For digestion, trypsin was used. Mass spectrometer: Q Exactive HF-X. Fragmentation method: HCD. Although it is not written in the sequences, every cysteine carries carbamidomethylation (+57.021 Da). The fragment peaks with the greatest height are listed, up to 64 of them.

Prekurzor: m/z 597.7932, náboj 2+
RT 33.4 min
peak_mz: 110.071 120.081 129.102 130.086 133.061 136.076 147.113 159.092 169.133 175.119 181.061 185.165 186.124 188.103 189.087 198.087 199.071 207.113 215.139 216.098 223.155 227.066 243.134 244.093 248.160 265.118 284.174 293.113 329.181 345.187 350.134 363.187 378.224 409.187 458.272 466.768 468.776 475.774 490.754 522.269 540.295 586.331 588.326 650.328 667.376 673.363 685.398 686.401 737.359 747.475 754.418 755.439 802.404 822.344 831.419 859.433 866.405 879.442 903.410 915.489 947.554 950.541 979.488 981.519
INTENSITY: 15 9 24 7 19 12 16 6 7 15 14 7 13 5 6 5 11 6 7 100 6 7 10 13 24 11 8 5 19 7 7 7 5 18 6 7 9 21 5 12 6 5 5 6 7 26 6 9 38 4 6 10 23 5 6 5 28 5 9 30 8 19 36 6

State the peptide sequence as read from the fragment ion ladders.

Precursor at m/z 597.7932 and 2+, hence neutral mass 1193.572 Da.

From the C-terminus, the y series, with water plus one proton (19.018) as its origin:
y1 175.119: +156.101 = R
y3 409.187: +234.068 = possibly M(+15.99) + S (order not shown)
y4 522.269: +113.082 = L/I
y5 650.328: +128.059 = Q
y6 737.359: +87.031 = S
y7 866.405: +129.046 = E
y8 979.488: +113.083 = L/I
From the last y ion to the whole peptide (MH+): 215.09 = possibly N + T, or Q + S (order not shown)

In the b series, reading runs from the N-terminus and begins at a proton (1.007):
b2 216.098: +215.091 = possibly N + T, or Q + S (order not shown)
b3 329.181: +113.083 = L/I

From these steps alone: (215.091 Da)LESQL(234.068 Da)R. Leu and Ile weigh the same, so both are written L.

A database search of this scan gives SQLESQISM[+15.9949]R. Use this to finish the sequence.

215.091: SQ, 215.091 by calculation
234.068: SM[+15.9949], 234.067 by calculation
Total: 1193.571 Da calculated, 1193.572 Da from the precursor.

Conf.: 99%
Identified fragments:
175.119: y(1)
188.103: a(2)
198.087: b(2)-18
199.071: b(2)-17
216.098: b(2)
329.181: b(3)
345.187: y(3)-64
409.187: y(3)
458.272: y(4)-64
522.269: y(4)
586.331: y(5)-64
650.328: y(5)
673.363: y(6)-64
737.359: y(6)
802.404: y(7)-64
866.405: y(7)
915.489: y(8)-64
979.488: y(8)